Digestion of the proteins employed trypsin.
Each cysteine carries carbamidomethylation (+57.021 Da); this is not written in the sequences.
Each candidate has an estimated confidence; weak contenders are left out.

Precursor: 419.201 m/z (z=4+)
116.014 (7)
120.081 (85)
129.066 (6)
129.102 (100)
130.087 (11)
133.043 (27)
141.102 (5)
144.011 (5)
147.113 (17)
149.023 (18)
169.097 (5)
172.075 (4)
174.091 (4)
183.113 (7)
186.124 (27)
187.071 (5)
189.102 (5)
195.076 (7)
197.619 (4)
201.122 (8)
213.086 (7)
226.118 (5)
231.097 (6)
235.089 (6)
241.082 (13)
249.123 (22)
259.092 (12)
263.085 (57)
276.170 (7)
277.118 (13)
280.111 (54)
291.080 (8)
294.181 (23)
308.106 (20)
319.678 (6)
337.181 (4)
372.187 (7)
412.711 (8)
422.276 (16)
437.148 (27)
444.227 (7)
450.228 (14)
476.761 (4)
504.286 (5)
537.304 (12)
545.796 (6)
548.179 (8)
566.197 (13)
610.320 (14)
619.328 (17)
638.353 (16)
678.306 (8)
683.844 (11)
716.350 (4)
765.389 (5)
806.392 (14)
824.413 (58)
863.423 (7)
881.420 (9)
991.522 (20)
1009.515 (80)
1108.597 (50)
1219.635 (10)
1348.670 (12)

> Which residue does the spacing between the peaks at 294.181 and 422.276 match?
Gap 128.095: lysine (K), residue mass 128.095.

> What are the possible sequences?
CFEEVGKGETDKFK (0.99)

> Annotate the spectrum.
147.113: y1, 294.181: y2, 422.276: y3, 537.304: y4, 638.353: y5, 319.678: y5 2+, 824.413: y7, 412.711: y7 2+, 476.761: y8 2+, 337.181: y9 3+, 1108.597: y10, 619.328: y11 2+, 683.844: y12 2+, 308.106: b2, 437.148: b3, 129.102: y1-H2O, 130.087: y1-NH3, 276.170: y2-H2O, 991.522: y9-H2O, 545.796: y10-H2O 2+, 1219.635: y11-H2O, 610.320: y11-H2O 2+, 1348.670: y12-H2O, 548.179: b4-H2O, 133.043: a1, 280.111: a2, 186.124: int GK, 187.071: int GE, 213.086: int ET-H2O, 231.097: int ET, 241.082: int EE-H2O, 249.123: int FE-CO, 259.092: int EE, 277.118: int FE, 372.187: int GKGE, 120.081: F immonium